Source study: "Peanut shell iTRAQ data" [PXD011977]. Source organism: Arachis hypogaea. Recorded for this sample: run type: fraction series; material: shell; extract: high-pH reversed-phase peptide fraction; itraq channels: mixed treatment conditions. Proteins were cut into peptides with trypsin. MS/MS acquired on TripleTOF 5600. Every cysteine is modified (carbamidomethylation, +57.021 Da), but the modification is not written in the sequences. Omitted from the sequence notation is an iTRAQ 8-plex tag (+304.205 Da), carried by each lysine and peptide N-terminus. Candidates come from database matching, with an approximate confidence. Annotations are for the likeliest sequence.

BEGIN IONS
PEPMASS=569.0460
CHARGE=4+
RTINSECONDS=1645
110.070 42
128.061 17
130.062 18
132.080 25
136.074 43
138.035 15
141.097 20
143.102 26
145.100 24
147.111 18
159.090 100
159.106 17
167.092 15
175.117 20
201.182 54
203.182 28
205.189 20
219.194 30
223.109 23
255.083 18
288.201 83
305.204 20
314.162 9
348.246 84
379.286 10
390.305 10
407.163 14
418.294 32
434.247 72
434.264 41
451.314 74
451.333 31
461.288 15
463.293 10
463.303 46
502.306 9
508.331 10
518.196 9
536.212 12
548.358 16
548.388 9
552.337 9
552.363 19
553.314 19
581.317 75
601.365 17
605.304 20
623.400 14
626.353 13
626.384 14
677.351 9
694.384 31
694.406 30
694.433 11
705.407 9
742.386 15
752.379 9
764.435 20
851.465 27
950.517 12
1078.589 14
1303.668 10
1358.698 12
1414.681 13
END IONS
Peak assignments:
H immonium 110.070
W immonium 159.090
b1+ 434.247
y1+ 451.314
y2+ 552.363
b2+ 581.317
y3+ 623.400
b3+ 694.406
b10++ 752.379
b9-H2O+ 1414.681
Match: EFLWQEGHTAFATK (confidence 99%)
Modifications: only the fixed ones
Theoretical neutral mass: 2272.2102 Da
Error: -24.3 ppm
Matched intensity: 28%
Cleavages seen: 7 of 13
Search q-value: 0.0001
Order not shown by the fragments: W4-A10